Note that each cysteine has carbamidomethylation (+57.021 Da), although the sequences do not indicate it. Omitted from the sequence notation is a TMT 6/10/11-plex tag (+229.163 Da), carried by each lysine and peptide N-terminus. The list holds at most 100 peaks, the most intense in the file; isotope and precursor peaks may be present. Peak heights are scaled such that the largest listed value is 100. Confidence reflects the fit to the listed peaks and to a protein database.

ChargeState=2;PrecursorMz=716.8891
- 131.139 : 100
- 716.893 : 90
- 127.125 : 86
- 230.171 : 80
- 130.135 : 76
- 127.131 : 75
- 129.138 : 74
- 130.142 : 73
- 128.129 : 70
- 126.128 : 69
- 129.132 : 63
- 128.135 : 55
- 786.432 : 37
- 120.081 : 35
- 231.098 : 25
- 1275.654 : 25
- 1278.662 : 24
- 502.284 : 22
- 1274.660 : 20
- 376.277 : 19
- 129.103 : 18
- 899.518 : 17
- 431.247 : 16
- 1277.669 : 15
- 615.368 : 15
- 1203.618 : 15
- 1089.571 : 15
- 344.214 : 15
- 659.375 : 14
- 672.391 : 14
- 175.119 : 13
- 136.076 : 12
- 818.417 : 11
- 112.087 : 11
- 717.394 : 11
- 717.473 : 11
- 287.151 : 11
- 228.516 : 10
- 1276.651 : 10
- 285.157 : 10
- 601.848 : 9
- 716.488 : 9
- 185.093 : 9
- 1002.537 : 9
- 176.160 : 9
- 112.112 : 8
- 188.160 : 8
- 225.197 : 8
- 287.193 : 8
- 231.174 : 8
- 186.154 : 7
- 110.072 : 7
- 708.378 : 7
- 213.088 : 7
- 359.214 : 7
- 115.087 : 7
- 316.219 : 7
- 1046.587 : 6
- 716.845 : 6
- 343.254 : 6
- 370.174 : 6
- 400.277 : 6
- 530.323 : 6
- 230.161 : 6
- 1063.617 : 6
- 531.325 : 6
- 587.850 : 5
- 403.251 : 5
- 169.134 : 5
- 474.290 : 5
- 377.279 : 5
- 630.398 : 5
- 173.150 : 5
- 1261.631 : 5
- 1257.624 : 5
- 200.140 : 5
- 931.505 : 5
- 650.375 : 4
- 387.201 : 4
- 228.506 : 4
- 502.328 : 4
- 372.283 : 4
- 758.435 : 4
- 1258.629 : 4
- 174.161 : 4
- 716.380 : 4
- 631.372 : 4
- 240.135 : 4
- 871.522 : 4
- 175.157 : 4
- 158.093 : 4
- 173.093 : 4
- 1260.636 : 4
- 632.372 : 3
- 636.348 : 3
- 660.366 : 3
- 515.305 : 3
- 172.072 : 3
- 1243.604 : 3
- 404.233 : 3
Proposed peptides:
1. NSAIGNLFRPD (0.99)
Calculated mass: 1431.7673 Da | Mass error: -2.6 ppm | Matched intensity: 74% | Bonds covered: 10 of 10 | Protein: Tubulin beta chain (TUB2, P02557) | Organism: Saccharomyces cerevisiae | Precursor neutral mass: 1431.764 Da | Order not shown by the fragments: none
Annotated peaks:
immonium R-NH3	112.087
immonium F	120.081
reporter	126.128
reporter	127.125
reporter	127.131
reporter	128.129
reporter	128.135
reporter	129.132
reporter	129.138
reporter	130.135
reporter	130.142
reporter	131.139
y2-H2O	213.088
cleaved tag	230.171
y2	231.098
cleaved tag isotope	231.174
int(IGN)	285.157
a1	316.219
b1	344.214
y3-NH3	370.174
y3	387.201
a2	403.251
b2	431.247
a3	474.290
b3	502.284
b9++	601.848
b4	615.368
b10++	650.375
b5	672.391
precursor-NH3++	708.378
precursor++	716.893
precursor++ isotope	717.394
a6	758.435
b6	786.432
y7	818.417
a7	871.522
b7	899.518
y8	931.505
y9	1002.537
b8	1046.587
y10	1089.571

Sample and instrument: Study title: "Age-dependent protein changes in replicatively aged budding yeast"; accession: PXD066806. The biological source of the sample is Saccharomyces cerevisiae. For digestion, trypsin was used. The data come from Q Exactive.